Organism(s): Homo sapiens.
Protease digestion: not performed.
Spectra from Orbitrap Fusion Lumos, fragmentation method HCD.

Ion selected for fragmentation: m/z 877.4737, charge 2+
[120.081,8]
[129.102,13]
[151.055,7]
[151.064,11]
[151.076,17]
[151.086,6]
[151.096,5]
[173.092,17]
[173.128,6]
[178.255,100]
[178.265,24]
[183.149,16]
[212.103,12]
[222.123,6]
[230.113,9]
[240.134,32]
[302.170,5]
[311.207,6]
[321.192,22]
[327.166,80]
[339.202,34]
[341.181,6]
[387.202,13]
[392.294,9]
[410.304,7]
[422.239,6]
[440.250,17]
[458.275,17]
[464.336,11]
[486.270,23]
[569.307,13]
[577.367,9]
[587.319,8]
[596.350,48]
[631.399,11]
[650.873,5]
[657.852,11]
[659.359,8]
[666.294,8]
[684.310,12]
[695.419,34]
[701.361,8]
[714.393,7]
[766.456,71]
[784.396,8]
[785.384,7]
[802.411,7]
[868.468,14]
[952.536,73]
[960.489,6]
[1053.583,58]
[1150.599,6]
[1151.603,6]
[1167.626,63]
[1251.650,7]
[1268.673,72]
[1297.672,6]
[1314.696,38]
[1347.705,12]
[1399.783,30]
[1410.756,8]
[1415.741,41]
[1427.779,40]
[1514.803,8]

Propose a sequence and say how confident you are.
[Gln->pyro-Glu]-QKVFTNTWAVRIPGGP
Assignment confidence: high, 99%

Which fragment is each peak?
y4 at 327.166 | y9 at 952.536 | y12 at 1268.673 | y8 at 766.456 | y11 at 1167.626 | y10 at 1053.583 | y6 at 596.350 | y13 at 1415.741 | b12 at 1427.779 | b11 at 1314.696 | b3 at 339.202 | y7 at 695.419 | b2 at 240.134 | a12 at 1399.783 | b4 at 486.270 | b3-H2O at 321.192 | a4 at 458.275 | y5 at 440.250 | y2 at 173.092 | parent-H2O^2+ at 868.468 | b5-H2O at 569.307 | y3-H2O at 212.103 | b11^2+ at 657.852 | y3 at 230.113 | y14 at 1514.803 | b5 at 587.319 | b7-H2O at 784.396 | F immonium at 120.081 | b6 at 701.361 | b12-NH3 at 1410.756 | b7 at 802.411 | y12-NH3 at 1251.650 | b7-NH3 at 785.384 | b12^2+ at 714.393 | b2-H2O at 222.123 | a3 at 311.207 | b11-NH3 at 1297.672 | y11-NH3 iso1 at 1151.603 | y11-NH3 at 1150.599